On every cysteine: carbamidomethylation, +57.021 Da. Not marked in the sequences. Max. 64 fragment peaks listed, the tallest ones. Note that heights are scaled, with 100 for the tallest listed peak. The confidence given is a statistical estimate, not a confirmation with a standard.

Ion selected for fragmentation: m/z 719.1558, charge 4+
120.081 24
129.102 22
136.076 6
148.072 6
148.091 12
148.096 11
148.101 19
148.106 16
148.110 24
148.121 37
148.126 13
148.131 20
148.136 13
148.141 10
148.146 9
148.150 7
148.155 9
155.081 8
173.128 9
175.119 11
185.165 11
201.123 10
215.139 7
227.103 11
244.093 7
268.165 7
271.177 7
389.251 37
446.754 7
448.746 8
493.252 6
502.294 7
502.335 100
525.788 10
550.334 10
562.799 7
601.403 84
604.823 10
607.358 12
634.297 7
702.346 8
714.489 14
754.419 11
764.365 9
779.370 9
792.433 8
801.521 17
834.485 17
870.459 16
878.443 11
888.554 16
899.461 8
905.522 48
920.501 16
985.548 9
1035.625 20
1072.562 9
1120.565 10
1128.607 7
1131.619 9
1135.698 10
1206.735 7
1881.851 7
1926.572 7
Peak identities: y4+ 502.335, y5+ 601.403, b9+ 905.522, y3+ 389.251, Imm-F 120.081, y9+ 1035.625, y7+ 801.521, b8+ 834.485, y8+ 888.554, b16++ 870.459, y6+ 714.489, b6+ 607.358, y1+ 175.119, internal-PE 227.103, b2+ 201.123, b5+ 550.334, b11+ 1131.619, internal-PEFFDK 764.365, a2+ 173.128, b10-NH3+ 985.548, y2-NH3+ 271.177, internal-LT 215.139
Candidate: LSVLHGINAPEFFDKAVFSSLVLTLR [high, 99%]
Monoisotopic mass: 2872.5851 Da
Mass error: +3.1 ppm
Neutral mass: 2872.594 Da
Order not fixed by the main ion series: L1-S2, V3-H5, I7-N8, P10-E11, F12-A16, T24-L25

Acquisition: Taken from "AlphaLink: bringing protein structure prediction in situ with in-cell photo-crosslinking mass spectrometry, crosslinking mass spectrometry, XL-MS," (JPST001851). Taxon: Escherichia coli. Conditions of this sample: run type: fraction series; strain: K12; material: cells; treatment: photo-leucine labelling and in-cell UV crosslinking; dose: 0.75 mM photo-leucine; time: 22 h growth; medium: M9 minimal medium with 0.2% glucose; extract: membrane fraction, crosslinked peptides enriched by SCX and SEC; fraction: SCX18_SEC6. Proteins were cut into peptides with trypsin. Instrument | Orbitrap Fusion Lumos.